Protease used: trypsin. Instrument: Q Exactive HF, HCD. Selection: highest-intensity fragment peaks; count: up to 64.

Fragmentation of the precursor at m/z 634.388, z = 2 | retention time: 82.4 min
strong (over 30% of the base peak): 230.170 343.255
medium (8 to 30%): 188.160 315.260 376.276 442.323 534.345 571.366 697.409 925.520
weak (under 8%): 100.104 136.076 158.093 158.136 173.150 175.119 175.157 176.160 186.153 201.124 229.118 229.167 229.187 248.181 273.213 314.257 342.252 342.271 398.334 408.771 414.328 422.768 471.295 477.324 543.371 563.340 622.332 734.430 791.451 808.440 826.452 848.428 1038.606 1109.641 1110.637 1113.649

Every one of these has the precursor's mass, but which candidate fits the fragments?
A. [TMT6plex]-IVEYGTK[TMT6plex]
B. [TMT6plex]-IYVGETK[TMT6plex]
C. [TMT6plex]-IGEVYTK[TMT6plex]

Answer A: [TMT6plex]-IVEYGTK[TMT6plex].

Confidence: near certain, 99%
Peak annotations: 376.276 -> y1; 477.324 -> y2; 534.345 -> y3; 697.409 -> y4; 826.452 -> y5; 925.520 -> y6; 343.255 -> b1; 442.323 -> b2; 571.366 -> b3; 734.430 -> b4; 791.451 -> b5; 808.440 -> y5-H2O; 315.260 -> a1; 414.328 -> a2; 543.371 -> a3; 201.124 -> int VE-CO; 229.118 -> int VE; 136.076 -> Imm-Y; 230.170 -> cleaved tag